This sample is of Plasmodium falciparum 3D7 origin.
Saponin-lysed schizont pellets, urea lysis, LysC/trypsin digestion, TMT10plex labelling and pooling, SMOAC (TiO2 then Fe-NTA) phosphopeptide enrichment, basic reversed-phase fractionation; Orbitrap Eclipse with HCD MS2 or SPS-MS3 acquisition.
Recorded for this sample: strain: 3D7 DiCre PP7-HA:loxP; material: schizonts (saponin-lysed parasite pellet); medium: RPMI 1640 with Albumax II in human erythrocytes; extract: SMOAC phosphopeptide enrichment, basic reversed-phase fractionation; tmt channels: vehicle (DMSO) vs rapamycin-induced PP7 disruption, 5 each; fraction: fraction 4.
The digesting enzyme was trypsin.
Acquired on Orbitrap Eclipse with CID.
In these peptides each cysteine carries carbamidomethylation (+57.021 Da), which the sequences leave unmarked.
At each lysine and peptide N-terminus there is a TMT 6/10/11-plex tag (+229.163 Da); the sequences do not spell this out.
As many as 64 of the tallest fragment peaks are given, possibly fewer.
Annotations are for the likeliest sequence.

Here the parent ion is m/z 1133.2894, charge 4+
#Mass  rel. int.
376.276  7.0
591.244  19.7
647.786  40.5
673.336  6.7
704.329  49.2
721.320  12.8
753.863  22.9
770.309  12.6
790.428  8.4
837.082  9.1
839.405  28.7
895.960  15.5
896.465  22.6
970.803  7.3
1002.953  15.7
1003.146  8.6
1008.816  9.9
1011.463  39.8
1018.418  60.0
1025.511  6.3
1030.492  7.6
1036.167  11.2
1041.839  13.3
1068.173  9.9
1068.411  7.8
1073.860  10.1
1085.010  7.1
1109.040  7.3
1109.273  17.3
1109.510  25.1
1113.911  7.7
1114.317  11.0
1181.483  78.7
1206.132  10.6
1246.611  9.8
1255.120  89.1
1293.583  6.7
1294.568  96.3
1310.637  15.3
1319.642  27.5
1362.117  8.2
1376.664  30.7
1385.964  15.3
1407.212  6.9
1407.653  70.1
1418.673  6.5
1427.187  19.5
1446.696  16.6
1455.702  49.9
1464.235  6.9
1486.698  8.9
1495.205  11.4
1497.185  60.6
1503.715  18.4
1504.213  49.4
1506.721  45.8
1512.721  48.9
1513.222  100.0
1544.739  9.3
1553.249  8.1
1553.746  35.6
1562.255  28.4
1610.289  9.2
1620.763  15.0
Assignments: 376.28: y1 +K; 896.47: y5; 1025.51: y6 +E; 1255.12: y16^2+; 837.08: y16^3+; 1319.64: y17^2+ +E; 1376.66: y18^2+ +N; 1427.19: y19^2+ +T; 1455.70: y20^2+ +G; 970.80: y20^3+; 1512.72: y21^2+ +N; 1008.82: y21^3+; 1562.26: y22^2+ +V; 1041.84: y22^3+; 673.34: b4; 1018.42: b7 +DDD; 1181.48: b8 +Y; 1294.57: b9 +L; 1407.65: b10 +I; 1506.72: b11 +V; 1620.76: b12 +N; 790.43: y9-H2O^2+; 1246.61: y16-NH3^2+; 1310.64: y17-H2O^2+; 1418.67: y19-NH3^2+; 1446.70: y20-H2O^2+; 1503.72: y21-H2O^2+; 1504.21: y21-NH3^2+; 1553.25: y22-H2O^2+; 1553.75: y22-NH3^2+; 1610.29: y23-NH3^2+; 1513.22: y21^2+ 13C
Top candidate: DNVDDDDYLIVNGTNEPY(ph)EETVIKTNENENYK [0.45] or DNVDDDDYLIVNGTNEPYEETVIKTNENENY(ph)K [0.35] or DNVDDDDYLIVNGTNEPYEETVIKT(ph)NENENYK [0.05]
Localization is not certain.
Precursor neutral mass: 4529.128 Da